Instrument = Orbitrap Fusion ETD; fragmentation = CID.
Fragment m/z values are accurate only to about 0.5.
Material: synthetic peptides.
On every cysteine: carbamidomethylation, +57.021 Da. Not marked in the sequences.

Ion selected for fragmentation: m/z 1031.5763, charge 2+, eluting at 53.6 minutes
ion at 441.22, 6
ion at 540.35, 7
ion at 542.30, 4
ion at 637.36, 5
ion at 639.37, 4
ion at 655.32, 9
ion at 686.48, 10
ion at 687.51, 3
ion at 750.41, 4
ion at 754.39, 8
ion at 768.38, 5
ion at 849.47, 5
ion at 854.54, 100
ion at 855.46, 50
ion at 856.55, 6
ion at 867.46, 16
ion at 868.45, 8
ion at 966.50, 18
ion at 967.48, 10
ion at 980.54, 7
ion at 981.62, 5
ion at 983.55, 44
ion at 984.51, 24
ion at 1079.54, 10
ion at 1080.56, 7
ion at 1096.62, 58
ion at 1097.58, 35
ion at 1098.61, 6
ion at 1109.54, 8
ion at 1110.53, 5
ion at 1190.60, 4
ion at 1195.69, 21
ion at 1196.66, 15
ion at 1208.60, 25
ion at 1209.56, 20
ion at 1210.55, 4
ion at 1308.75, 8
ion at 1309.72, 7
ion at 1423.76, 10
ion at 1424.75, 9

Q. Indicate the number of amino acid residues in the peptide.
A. Length: 19 residues.

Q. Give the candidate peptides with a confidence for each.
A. VPLDDVDLVLEPAPTSILR, 99%

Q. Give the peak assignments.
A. {"y6": 686.48, "y8": 854.54, "y9": 983.55, "y10": 1096.62, "y11": 1195.69, "y12": 1308.75, "y12^2+": 655.32, "y13": 1423.76, "b5": 540.35, "b6": 639.37, "b7": 754.39, "b8": 867.46, "b9": 966.50, "b10": 1079.54, "b11": 1208.60, "b8-18": 849.47, "b11-18": 1190.60, "y6 M+1": 687.51, "y8 M+1": 855.46, "b8 M+1": 868.45, "b9 M+1": 967.48, "y9 M+1": 984.51, "b10 M+1": 1080.56, "y10 M+1": 1097.58, "y11 M+1": 1196.66, "b11 M+1": 1209.56, "y12 M+1": 1309.72, "y13 M+1": 1424.75}

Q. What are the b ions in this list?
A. b5, b6, b7, b8, b9, b10 and b11.